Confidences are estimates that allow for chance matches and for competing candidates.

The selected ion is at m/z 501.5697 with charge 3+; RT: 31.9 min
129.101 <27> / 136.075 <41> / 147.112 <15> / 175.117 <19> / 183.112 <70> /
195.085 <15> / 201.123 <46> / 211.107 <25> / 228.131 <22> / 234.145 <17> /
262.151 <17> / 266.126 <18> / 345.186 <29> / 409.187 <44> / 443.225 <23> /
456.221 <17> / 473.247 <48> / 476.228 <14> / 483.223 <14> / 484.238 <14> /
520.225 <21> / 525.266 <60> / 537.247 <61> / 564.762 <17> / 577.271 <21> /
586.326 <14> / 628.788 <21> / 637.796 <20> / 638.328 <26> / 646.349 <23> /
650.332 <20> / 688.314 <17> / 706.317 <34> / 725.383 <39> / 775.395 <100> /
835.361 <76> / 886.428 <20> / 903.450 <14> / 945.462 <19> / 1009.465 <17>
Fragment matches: 175.117 -> y1, 262.151 -> y2, 409.187 -> y3, 537.247 -> y4, 650.332 -> y5, 1009.465 -> y8, 637.796 -> y11^2, 345.186 -> y3-CH4SO, 473.247 -> y4-CH4SO, 520.225 -> y4-NH3, 945.462 -> y8-CH4SO, 564.762 -> y9-H2O^2, 628.788 -> y11-H2O^2, 211.107 -> b2-H2O, 476.228 -> b5-H2O, 577.271 -> b6-H2O, 706.317 -> b7-H2O, 835.361 -> b8-H2O, 201.123 -> a2, 266.126 -> internal AGH
First choice: EVAGHTEQ[Deamidated]LQM[Oxidation]SR
Conf.: very high
Modified residues: deamidation on Q8 and oxidation on M11
Calculated monoisotopic mass: 1501.6831 Da
Precursor error: +2.8 ppm
Bond coverage: 7 of 12
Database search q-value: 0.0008
Protein's organism: Homo sapiens
Measured neutral mass: 1501.687 Da
Residues whose order the peaks leave open: E1-V2, A3-H5, T6-Q8

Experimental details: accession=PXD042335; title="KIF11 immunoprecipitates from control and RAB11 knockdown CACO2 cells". This sample is of Homo sapiens origin. enzyme=trypsin. Fragmentation was carried out by HCD, with Q Exactive HF as the instrument.